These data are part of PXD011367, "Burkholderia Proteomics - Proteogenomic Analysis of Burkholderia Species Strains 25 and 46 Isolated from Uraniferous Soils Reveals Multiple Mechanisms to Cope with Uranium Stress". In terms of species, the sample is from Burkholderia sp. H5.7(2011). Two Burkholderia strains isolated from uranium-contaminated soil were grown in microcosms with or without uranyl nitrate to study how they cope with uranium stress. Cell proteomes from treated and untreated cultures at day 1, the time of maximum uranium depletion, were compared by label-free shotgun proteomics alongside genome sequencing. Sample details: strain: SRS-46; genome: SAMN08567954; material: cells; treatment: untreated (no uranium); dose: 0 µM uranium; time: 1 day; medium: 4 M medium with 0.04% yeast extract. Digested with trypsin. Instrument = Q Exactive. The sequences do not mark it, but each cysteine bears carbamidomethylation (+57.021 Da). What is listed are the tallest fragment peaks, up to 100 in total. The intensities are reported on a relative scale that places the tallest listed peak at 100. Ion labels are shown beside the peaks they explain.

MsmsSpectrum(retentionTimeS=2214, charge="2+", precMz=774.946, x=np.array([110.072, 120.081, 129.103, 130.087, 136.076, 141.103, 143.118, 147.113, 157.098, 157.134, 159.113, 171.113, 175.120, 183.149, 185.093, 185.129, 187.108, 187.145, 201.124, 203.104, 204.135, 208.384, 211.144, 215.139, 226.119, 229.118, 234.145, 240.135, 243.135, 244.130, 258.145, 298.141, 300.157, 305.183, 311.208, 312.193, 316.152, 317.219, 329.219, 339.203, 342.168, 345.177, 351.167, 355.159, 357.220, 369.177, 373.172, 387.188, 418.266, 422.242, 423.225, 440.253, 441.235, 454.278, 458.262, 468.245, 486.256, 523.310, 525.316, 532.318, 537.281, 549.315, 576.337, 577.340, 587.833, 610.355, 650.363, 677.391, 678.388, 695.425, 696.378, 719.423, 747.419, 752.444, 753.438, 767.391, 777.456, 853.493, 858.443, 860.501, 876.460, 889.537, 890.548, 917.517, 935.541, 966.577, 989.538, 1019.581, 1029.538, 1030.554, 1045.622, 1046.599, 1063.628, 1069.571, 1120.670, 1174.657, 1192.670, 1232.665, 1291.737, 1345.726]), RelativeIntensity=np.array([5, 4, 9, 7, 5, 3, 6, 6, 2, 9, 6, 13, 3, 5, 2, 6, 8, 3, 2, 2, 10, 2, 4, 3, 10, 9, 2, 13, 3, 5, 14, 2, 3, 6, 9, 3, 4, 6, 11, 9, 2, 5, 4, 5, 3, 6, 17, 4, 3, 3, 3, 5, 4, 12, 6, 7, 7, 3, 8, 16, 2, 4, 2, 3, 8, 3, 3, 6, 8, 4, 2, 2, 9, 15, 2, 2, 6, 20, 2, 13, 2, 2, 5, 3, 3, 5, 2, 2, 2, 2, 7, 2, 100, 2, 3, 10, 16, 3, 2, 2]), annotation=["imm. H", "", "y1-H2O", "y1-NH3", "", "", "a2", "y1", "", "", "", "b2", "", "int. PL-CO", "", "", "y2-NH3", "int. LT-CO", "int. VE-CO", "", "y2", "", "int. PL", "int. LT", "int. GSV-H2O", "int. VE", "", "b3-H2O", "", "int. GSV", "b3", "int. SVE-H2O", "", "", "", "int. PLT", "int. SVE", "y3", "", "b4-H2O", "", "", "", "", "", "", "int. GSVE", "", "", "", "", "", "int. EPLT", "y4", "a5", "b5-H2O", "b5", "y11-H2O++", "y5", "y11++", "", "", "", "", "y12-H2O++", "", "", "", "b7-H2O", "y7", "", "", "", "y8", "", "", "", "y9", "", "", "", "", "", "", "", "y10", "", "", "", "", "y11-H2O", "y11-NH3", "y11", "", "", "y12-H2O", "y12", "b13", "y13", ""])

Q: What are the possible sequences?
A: IGSVEPLTGGIAHLGK, almost certain
Likely also present: ALDNNELVTGTITGK, 2+, precursor 773.41. Ions: b2 185.13; b3 300.16; y3 305.18; y4 418.27; y6 576.34; y9 889.54